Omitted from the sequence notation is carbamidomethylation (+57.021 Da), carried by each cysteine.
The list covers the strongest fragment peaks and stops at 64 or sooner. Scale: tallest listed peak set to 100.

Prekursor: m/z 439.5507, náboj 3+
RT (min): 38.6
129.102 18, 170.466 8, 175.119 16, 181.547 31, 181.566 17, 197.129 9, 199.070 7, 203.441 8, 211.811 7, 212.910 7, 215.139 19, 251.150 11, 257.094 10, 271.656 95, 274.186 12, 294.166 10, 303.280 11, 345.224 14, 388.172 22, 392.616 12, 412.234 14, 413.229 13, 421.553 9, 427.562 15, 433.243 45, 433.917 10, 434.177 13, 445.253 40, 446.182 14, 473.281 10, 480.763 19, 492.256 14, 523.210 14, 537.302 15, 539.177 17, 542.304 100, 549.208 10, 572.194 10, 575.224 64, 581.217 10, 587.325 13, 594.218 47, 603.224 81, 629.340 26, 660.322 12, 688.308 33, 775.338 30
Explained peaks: y1 +R at 175.12; y4 +GVN at 445.25; y5 +P at 542.30; y5++ at 271.66; y6 +S at 629.34; b3 +REC at 446.18; b4 +E at 575.22; b5 +L at 688.31; b6 +S at 775.34; b6++ at 388.17
Plausible peptides: {"RECELSPGVNR": "99%"}
Mods: only the fixed ones
Calculated mass: 1315.6303 Da
Source protein: Serrate RNA effector molecule homolog (Srrt, Q99MR6)
Organism: Mus musculus
Precursor neutral mass: 1315.630 Da
Residues whose order the peaks leave open: R1-C3, G8-N10

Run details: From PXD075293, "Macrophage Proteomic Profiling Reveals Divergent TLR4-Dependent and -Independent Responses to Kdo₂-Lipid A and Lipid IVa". The sample analysed here came from Mus musculus. The sample: strain: immortalized bone-marrow-derived macrophages (iBMDM); material: cells; genotype: AOAH knockout; treatment: Pam3CSK4 priming then transfected Kdo2-lipid A (double stimulation); time: 6 h priming then 24 h transfection. Proteins were digested with trypsin. Instrument: LTQ Orbitrap Elite (fragmentation by HCD).